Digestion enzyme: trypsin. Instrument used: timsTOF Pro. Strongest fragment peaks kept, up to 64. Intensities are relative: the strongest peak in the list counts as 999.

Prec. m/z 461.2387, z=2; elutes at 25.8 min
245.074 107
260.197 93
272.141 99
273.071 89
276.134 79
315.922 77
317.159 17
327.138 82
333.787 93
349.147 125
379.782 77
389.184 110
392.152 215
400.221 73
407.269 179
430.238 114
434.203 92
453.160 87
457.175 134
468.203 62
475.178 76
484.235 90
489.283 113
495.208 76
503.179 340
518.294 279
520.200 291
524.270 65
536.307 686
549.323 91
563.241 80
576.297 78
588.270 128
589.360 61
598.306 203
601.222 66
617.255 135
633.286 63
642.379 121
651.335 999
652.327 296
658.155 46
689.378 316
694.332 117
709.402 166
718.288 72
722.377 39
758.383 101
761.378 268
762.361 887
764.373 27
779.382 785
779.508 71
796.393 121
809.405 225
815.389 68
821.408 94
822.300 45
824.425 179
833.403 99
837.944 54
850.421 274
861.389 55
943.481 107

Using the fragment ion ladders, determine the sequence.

In neutral form, the 2+ precursor at m/z 461.2387 has a mass of 920.463 Da.

y series from the C-terminal end, starting value H2O + H+ (19.018):
y2 260.197: +241.179 = tentatively K + L/I, order unknown
y3 407.269: +147.072 = F
y4 536.307: +129.038 = E
y5 651.335: +115.028 = D
y6 779.382: +128.047 = Q
y7 850.421: +71.039 = A
Step from the last y ion to MH+: 71.05 = A

From these steps alone: AAQDEF<gap 241.179>.

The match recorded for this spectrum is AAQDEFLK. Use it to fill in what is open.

- LK: calculated 241.179, observed 241.179
Calculated mass 920.460 Da; observed 920.463 Da.

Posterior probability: 99%
Peak labels: 260.197: y2; 407.269: y3; 518.294: y4-H2O; 520.200: internal QDEF; 536.307: y4; 651.335: y5; 761.378: y6-H2O; 762.361: y6-NH3; 779.382: y6; 833.403: y7-NH3; 850.421: y7